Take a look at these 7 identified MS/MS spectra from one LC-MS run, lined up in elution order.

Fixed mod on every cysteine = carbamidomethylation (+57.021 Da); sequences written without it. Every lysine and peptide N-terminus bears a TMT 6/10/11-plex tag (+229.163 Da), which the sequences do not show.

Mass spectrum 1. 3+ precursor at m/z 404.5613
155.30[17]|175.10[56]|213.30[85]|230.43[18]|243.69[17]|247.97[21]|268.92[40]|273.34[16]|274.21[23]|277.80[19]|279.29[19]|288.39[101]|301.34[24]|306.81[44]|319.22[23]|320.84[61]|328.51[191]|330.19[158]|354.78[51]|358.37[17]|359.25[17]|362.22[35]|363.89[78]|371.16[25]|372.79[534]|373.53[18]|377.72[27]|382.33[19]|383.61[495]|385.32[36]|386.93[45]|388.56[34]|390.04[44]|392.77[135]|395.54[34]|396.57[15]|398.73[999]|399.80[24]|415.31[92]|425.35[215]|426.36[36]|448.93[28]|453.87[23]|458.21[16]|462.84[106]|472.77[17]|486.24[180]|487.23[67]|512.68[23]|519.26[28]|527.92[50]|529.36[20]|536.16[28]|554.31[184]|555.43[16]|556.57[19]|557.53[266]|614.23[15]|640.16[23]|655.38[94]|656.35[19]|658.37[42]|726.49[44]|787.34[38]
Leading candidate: QGAATEHIR - 0.99
Mods: only the fixed ones
Source protein: Uncharacterized protein (PAPYR_341, A0ABQ8UZ97)
Organism: Paratrimastix pyriformis
Stretches of unproven order: Q1-G2
Annotation: 175.10 -> y1 | 213.30 -> y3^2 or y5-H2O^3 | 288.39 -> y2 | 328.51 -> y5^2 | 363.89 -> y6^2 | 398.73 -> precursor-H2O^3 | 415.31 -> b2 | 425.35 -> y3 | 426.36 -> y3 13C | 462.84 -> b7^2 | 486.24 -> b3 | 487.23 -> b3 13C | 554.31 -> y4 | 555.43 -> y4 13C | 557.53 -> b4 | 655.38 -> y5 | 656.35 -> y5 13C | 658.37 -> b5 | 726.49 -> y6 | 787.34 -> b6

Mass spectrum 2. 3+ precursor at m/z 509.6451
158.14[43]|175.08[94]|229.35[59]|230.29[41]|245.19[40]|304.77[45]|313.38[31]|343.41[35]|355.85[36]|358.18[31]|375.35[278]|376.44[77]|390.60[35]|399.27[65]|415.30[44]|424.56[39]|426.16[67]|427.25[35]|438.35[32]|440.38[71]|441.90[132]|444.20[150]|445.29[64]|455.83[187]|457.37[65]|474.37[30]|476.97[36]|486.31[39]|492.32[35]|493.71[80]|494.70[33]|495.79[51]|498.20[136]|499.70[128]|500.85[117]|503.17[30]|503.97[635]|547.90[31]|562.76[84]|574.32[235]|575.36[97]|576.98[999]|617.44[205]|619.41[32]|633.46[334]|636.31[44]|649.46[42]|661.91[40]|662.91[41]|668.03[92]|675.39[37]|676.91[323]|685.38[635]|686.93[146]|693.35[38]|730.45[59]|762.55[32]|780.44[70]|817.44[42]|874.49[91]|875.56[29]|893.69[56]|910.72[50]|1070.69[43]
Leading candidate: ARPVGSLIELSR - 0.99
Mods: only the fixed ones
Source protein: Uncharacterized protein (PAPYR_10929, A0ABQ8U7J3)
Organism: Paratrimastix pyriformis
Stretches of unproven order: A1-R2, P3-V4, I8-E9
Annotation: 175.08 -> y1 | 358.18 -> y3-NH3 | 375.35 -> y3 | 376.44 -> y3 13C | 399.27 -> b6^2 | 455.83 -> b7^2 | 457.37 -> b2 | 486.31 -> y4-H2O | 576.98 -> b9^2 | 617.44 -> y5 | 633.46 -> b10^2 | 668.03 -> b11-H2O^2 | 676.91 -> b11^2 | 730.45 -> y6 | 817.44 -> y7 | 874.49 -> y8 | 875.56 -> y8 13C | 910.72 -> b7 | 1070.69 -> y10

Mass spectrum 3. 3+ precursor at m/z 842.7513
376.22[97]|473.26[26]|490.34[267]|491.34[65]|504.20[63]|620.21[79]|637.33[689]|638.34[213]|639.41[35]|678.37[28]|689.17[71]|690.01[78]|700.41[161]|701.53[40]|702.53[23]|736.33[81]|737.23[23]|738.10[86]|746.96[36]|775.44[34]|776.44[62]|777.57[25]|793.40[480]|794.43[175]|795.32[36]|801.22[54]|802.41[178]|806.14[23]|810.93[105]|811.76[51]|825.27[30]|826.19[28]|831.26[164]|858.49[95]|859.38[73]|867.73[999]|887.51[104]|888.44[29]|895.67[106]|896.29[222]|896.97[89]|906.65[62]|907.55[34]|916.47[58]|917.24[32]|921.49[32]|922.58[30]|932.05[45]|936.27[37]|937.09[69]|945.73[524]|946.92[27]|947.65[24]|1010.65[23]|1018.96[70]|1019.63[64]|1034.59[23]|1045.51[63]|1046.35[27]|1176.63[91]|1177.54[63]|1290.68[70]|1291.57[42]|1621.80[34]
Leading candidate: NCPVTDEMNSDQLGVFNK - 0.99
Mods: only the fixed ones
Source protein: Peptidase M10 metallopeptidase domain-containing protein (PAPYR_5, A0ABQ8UW57)
Organism: Paratrimastix pyriformis
Stretches of unproven order: N1-C2, P3-V4, S10-D11
Annotation: 376.22 -> y1 | 473.26 -> y2-NH3 | 490.34 -> y2 | 491.34 -> y2 13C | 504.20 -> b2 | 637.33 -> y3 | 638.34 -> y3 13C | 700.41 -> b4 | 701.53 -> b4 13C | 736.33 -> y4 | 737.23 -> y4 13C | 738.10 -> b11-H2O^2 | 746.96 -> b11^2 | 775.44 -> y5-H2O | 776.44 -> y5-NH3 | 777.57 -> y5-NH3 13C | 793.40 -> y5 | 794.43 -> y5 13C | 801.22 -> b5 | 806.14 -> y12^2 | 810.93 -> b12^2 | 858.49 -> b13-H2O^2 | 867.73 -> b13^2 | 896.29 -> b14^2 | 906.65 -> y6 | 907.55 -> y6 13C | 916.47 -> b6 | 945.73 -> b15^2 | 1018.96 -> b16^2 | 1034.59 -> y7 | 1045.51 -> b7 | 1046.35 -> b7 13C | 1176.63 -> b8 | 1177.54 -> b8 13C | 1290.68 -> b9 | 1291.57 -> b9 13C

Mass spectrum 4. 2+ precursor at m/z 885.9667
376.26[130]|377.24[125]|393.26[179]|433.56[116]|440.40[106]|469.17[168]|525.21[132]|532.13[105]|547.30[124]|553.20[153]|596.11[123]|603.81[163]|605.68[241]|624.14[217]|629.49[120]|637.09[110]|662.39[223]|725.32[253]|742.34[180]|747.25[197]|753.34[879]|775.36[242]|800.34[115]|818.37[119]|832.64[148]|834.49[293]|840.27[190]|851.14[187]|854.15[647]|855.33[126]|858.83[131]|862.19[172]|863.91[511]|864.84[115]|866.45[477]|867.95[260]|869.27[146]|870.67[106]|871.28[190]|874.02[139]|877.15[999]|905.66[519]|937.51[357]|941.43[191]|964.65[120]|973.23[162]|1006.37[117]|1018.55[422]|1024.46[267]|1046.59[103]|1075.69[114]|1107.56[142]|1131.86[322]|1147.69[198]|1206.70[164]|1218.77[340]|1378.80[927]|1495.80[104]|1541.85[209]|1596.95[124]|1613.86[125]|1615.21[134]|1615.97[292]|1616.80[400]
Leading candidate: YCAEIASTVSALTR - 0.99
Mods: only the fixed ones
Source protein: Ribosomal protein L32 (PAPYR_203, A0ABQ8UV44)
Organism: Paratrimastix pyriformis
Stretches of unproven order: T8-V9, S10-L12
Annotation: 393.26 -> b1 | 525.21 -> a2 | 547.30 -> y5 | 553.20 -> b2 | 624.14 -> b3 | 725.32 -> a4 | 747.25 -> y7 | 753.34 -> b4 | 834.49 -> y8 | 866.45 -> b5 | 877.15 -> precursor-H2O^2 | 905.66 -> y9 | 937.51 -> b6 | 1006.37 -> b7-H2O | 1018.55 -> y10 | 1024.46 -> b7 | 1107.56 -> b8-H2O | 1147.69 -> y11 | 1206.70 -> b9-H2O | 1218.77 -> y12 | 1378.80 -> y13 | 1495.80 -> b12 | 1596.95 -> b13

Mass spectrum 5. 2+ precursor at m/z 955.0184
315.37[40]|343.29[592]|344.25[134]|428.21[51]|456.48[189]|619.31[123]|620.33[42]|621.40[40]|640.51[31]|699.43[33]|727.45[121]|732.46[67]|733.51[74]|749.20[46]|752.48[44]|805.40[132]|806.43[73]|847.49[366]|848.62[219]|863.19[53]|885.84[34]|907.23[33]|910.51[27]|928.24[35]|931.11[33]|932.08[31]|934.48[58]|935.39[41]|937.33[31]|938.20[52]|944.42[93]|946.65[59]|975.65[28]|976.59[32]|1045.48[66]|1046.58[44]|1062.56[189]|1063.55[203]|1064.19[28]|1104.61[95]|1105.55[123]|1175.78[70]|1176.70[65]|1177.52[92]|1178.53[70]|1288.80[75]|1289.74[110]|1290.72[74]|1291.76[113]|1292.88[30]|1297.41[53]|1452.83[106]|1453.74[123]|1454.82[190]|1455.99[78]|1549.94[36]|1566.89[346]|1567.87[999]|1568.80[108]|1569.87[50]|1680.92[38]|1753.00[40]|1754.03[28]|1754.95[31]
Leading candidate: LIYLDQEALYDPAR - 0.99
Mods: only the fixed ones
Source protein: Nuclear pore complex protein (PAPYR_2969, A0ABQ8UNH9)
Organism: Paratrimastix pyriformis
Stretches of unproven order: L1-I2, Y10-R14
Annotation: 315.37 -> a1 | 343.29 -> y3 or b1 | 456.48 -> b2 | 619.31 -> b3 | 620.33 -> b3 13C | 727.45 -> y12^2 | 732.46 -> b4 | 805.40 -> y7 | 806.43 -> y7 13C | 847.49 -> b5 | 848.62 -> b5 13C | 934.48 -> y8 | 935.39 -> y8 13C | 975.65 -> b6 | 1045.48 -> y9-NH3 | 1046.58 -> y9-NH3 13C | 1062.56 -> y9 | 1104.61 -> b7 | 1175.78 -> b8 | 1176.70 -> b8 13C | 1177.52 -> y10 | 1178.53 -> y10 13C | 1288.80 -> b9 | 1453.74 -> y12 | 1566.89 -> y13 or b11

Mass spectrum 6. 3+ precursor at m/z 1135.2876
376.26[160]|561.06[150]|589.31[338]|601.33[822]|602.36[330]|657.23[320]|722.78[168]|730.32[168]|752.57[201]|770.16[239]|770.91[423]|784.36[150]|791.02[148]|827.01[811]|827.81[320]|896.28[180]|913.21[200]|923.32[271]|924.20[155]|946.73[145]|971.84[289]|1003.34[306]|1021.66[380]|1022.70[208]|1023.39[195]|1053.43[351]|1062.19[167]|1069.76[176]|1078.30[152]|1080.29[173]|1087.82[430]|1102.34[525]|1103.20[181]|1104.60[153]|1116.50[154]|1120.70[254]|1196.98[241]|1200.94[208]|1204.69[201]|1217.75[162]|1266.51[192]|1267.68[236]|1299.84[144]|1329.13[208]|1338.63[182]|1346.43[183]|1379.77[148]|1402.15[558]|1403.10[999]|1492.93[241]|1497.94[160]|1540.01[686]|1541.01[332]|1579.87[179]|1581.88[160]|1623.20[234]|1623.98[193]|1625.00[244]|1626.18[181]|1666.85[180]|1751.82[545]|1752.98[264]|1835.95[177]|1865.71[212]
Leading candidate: ETEYGNVDELLSGDLPELLKEPQK - 0.99
Mods: only the fixed ones
Source protein: Uncharacterized protein (PAPYR_2303, A0ABQ8UV70)
Organism: Paratrimastix pyriformis
Stretches of unproven order: E1-E3, G5-N6, V7-E9, G13-D14, P16-L18, P22-Q23
Annotation: 376.26 -> y1 | 589.31 -> b3 | 601.33 -> y3 | 602.36 -> y3 13C | 730.32 -> y4 | 752.57 -> b4 | 770.91 -> y9^2 | 827.01 -> y10^2 | 913.21 -> y12^2 | 923.32 -> b6 | 924.20 -> b6 13C | 1069.76 -> y15^2 or y5-H2O | 1087.82 -> y5 | 1102.34 -> b18^2 | 1200.94 -> y6 | 1266.51 -> b9 | 1379.77 -> b10 | 1402.15 -> b21^2 | 1492.93 -> b11 | 1540.01 -> y9 | 1541.01 -> y9 13C | 1579.87 -> b12 | 1751.82 -> b14 | 1752.98 -> b14 13C

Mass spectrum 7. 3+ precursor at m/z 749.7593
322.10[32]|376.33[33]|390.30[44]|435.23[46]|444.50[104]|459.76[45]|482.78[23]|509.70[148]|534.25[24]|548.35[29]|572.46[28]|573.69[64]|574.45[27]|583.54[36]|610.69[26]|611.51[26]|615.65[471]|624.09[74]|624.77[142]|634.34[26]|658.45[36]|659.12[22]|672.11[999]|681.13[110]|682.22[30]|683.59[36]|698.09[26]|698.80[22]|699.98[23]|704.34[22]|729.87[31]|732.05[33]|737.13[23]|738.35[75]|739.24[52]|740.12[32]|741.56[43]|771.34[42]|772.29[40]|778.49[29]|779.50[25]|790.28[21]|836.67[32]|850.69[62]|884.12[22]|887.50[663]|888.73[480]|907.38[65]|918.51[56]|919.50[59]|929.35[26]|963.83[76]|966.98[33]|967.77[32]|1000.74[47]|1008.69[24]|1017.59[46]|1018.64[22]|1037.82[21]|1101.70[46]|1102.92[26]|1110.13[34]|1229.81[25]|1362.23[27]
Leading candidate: VAEEIFVETLPNQIIFR - 0.99
Mods: only the fixed ones
Source protein: Cell cycle checkpoint control protein RAD9A (PAPYR_4440, A0ABQ8UKD4)
Organism: Paratrimastix pyriformis
Stretches of unproven order: V1-F6, P11-Q13, F16-R17
Annotation: 322.10 -> y2 | 435.23 -> y3 | 444.50 -> y7^2 | 509.70 -> b7^2 | 548.35 -> y4 | 615.65 -> y10^2 or b9-H2O^2 | 624.77 -> b9^2 | 672.11 -> b10-H2O^2 | 681.13 -> b10^2 | 887.50 -> y7 | 918.51 -> b6 | 1000.74 -> y8 | 1017.59 -> b7 | 1018.64 -> b7 13C | 1101.70 -> y9

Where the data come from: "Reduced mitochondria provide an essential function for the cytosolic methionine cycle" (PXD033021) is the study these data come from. Sampled organism(s): Paratrimastix pyriformis. Enzyme used for proteolysis: trypsin. Recorded with CID fragmentation (instrument: Orbitrap Fusion). Expect fragment mass errors of up to 0.5 m/z.